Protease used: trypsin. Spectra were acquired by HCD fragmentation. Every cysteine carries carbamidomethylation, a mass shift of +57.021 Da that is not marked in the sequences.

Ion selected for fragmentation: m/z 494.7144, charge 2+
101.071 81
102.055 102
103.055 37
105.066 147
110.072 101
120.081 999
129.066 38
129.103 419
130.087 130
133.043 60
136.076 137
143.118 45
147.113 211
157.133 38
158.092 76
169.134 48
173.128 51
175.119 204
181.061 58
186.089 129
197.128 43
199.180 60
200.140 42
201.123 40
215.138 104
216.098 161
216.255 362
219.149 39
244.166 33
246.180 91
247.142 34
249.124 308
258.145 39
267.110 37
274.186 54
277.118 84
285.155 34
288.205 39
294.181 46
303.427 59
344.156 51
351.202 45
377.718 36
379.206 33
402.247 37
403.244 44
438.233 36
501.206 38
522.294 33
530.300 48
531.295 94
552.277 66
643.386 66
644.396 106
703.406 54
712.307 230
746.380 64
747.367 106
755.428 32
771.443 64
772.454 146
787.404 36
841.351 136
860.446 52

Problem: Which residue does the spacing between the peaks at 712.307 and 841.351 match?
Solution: gap=129.044; residue=glutamate (E); residue mass=129.043

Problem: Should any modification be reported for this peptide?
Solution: No reportable modification.

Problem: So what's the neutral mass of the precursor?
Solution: A neutral mass of 987.414 Da follows from (m/z − 1.00728) × 2.

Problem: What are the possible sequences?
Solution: FECNSGFK - confident, 99%

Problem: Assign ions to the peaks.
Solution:
- 102.055: imm. E
- 120.081: imm. F
- 129.103: y1-H2O+
- 130.087: y1-NH3+
- 133.043: imm. C(cam)
- 147.113: y1+
- 249.124: a2+
- 277.118: b2+
- 294.181: y2+
- 351.202: y3+
- 438.233: y4+
- 552.277: y5+
- 712.307: y6+
- 841.351: y7+

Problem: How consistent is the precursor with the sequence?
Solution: The calculated value is m/z 494.7133, and the resulting error is +2.3 ppm.